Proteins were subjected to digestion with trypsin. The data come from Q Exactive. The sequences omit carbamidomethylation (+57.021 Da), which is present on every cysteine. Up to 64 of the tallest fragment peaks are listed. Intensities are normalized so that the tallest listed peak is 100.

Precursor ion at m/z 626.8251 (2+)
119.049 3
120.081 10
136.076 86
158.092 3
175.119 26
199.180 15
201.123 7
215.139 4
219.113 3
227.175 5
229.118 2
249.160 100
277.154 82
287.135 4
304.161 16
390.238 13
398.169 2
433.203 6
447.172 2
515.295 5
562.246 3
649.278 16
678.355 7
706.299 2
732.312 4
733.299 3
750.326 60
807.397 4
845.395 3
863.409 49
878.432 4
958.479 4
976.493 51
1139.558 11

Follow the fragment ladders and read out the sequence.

The precursor's neutral mass is 1251.636 Da, given m/z 626.8251 and charge 2+.

The y series is read from the C-terminus and starts from water plus a proton (19.018):
y1 175.119: +156.101 = R
y2 304.161: +129.042 = E
y3 433.203: +129.042 = E
y4 562.246: +129.043 = E
y5 649.278: +87.032 = S
y6 750.326: +101.048 = T
y7 863.409: +113.083 = L/I
y8 976.493: +113.084 = L/I
y9 1139.558: +163.065 = Y
Taking the last y ion from MH+ leaves 113.08 = L/I

b series, read from the N-terminus, starting from a proton (1.007):
b2 277.154: +276.147 = maybe L/I + Y; order not shown
b3 390.238: +113.084 = L/I

The matched sequence, IYLITSEEER, has a theoretical mass of 1251.635 Da. The steps do not tell L from I, so the letters chosen there are not shown by the ladders.

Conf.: firm, 99%
Assigned peaks:
m/z 136.076: imm. Y
m/z 158.092: y1-NH3
m/z 175.119: y1
m/z 199.180: int LI-CO
m/z 215.139: int IT
m/z 227.175: int LI
m/z 249.160: a2
m/z 277.154: b2
m/z 287.135: y2-NH3
m/z 304.161: y2
m/z 390.238: b3
m/z 433.203: y3
m/z 447.172: int TSEE
m/z 562.246: y4
m/z 649.278: y5
m/z 732.312: y6-H2O
m/z 733.299: y6-NH3
m/z 750.326: y6
m/z 845.395: y7-H2O
m/z 863.409: y7
m/z 958.479: y8-H2O
m/z 976.493: y8
m/z 1139.558: y9